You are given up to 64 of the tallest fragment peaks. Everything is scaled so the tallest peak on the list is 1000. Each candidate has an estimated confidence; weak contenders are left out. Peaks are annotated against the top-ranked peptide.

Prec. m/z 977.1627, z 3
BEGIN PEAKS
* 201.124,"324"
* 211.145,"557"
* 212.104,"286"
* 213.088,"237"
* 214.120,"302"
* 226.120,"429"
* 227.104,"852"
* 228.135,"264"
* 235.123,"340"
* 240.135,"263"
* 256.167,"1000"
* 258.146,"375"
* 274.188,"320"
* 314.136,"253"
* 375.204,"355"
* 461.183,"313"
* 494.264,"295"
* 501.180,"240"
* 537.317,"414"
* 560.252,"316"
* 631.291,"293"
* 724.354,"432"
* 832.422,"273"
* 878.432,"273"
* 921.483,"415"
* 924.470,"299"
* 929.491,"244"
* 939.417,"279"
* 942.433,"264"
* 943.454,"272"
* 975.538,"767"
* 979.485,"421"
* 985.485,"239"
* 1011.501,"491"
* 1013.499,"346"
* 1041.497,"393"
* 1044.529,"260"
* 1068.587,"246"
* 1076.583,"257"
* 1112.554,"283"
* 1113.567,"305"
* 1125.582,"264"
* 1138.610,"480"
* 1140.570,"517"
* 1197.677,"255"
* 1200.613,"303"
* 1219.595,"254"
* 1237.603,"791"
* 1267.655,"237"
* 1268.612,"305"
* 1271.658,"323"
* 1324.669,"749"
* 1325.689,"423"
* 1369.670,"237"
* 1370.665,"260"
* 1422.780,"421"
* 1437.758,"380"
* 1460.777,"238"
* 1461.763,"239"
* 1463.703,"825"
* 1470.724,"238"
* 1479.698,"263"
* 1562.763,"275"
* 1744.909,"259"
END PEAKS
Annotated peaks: 494.26 y4, 724.35 y6 +TE, 924.47 y8 +SL, 1011.50 y9 +S, 1237.60 y11 +PE, 1463.70 y13 +PE, 1562.76 y14 +V, 256.17 b3 +AAL, 258.15 y2-H2O, 1219.60 y11-H2O, 1113.57 b12-H2O, 314.14 internal PES
Call: AALAGGTTM(+15.99)IIDHVVPEPESSLTEAFEK, probability 90%
PTMs: oxidation on M9
Formula: C128H205N31O45S
Mass error: +8.1 ppm
Bond coverage: 8 of 27
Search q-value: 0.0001
Organism: Cavia porcellus
Measured neutral mass: 2928.466 Da
Stretches of unproven order: A1-L3, A4-V14, P16-E17, P18-E19, S21-L22, T23-E24, A25-K28

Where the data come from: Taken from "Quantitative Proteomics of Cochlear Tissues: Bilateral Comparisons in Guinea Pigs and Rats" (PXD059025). Species listed for the study: Rattus norvegicus and Cavia porcellus. Recorded for this sample: run type: fraction series; material: cochlea (whole tissue); health: healthy; extract: SDS-PAGE in-gel trypsin digest; fraction: gel slice 4. Digested with trypsin. Measured on Q Exactive (HCD).